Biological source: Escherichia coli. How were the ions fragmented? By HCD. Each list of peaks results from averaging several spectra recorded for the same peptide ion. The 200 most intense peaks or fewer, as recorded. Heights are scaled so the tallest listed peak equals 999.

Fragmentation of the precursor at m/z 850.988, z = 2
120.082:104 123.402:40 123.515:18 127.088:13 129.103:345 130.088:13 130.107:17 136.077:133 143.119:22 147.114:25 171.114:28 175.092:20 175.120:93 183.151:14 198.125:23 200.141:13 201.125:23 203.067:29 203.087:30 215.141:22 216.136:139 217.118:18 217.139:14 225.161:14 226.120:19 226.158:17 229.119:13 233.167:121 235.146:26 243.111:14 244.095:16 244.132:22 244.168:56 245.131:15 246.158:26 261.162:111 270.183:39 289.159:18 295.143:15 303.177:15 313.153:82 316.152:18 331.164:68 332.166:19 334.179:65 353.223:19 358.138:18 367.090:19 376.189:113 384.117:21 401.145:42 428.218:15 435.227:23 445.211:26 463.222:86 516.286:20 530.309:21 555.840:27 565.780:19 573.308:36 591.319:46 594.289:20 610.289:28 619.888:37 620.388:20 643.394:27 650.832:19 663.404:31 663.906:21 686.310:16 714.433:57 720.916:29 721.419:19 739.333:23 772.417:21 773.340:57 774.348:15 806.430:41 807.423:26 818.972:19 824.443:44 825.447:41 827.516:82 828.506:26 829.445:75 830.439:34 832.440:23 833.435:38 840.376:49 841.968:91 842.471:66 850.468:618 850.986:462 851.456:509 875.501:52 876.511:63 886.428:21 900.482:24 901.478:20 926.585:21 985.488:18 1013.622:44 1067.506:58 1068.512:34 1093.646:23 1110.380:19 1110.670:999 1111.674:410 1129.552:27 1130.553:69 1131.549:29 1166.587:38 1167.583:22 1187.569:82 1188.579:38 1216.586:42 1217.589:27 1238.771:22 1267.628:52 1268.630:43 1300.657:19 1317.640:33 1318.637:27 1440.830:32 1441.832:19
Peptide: FLDSKPSVLALNIQR [0.99]
PTMs: none | Intensity explained: 48%
Identified fragments: 120.08 imm F; 175.12 y1; 198.13 int SK-18; 201.13 int LD-28; 203.07 int DS; 216.14 int SK; 217.14 int SK M+1; 226.16 int KP; 229.12 int LD; 233.17 a2; 261.16 b2; 303.18 y2; 313.15 int DSK-18; 316.15 int LDS; 331.16 int DSK; 332.17 int DSK M+1; 376.19 b3; 428.22 int DSKP; 435.23 a4; 445.21 b4-18; 463.22 b4; 530.31 y4; 555.84 y10^2; 573.31 b5-18; 591.32 b5; 619.89 y11^2; 620.39 y11^2 M+1; 643.39 y5; 663.40 y12^2; 663.91 y12^2 M+1; 714.43 y6; 720.92 y13^2; 721.42 y13^2 M+1; 827.52 y7; 828.51 y7 M+1; 850.99 prec^2; 926.59 y8; 1013.62 y9; 1093.65 y10-17; 1110.67 y10; 1111.67 y10 M+1; 1238.77 y11; 1440.83 y13; 1441.83 y13 M+1